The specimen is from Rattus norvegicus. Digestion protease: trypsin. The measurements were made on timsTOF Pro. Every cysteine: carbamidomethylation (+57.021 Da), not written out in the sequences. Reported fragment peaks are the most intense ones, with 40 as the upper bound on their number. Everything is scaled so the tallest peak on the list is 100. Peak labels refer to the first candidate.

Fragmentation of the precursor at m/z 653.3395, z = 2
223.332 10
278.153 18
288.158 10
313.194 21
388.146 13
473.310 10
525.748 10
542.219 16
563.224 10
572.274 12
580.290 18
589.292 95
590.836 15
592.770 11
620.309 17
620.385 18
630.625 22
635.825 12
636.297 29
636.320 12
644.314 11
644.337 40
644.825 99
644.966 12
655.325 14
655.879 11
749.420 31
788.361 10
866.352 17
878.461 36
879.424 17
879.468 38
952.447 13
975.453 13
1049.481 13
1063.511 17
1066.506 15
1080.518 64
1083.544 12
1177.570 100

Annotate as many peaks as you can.
- 473.310: y4
- 620.385: y5
- 749.420: y6
- 878.461: y7
- 1080.518: y9
- 1177.570: y10
- 589.292: y10^2
- 580.290: b10^2
- 644.337: prec-18^2
- 644.825: prec-17^2
- 879.468: y7+i

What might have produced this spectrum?
KPSDEEFAVRK
Confidence: 99%
Other contenders: none

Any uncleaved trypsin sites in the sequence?
1 altogether: after R10.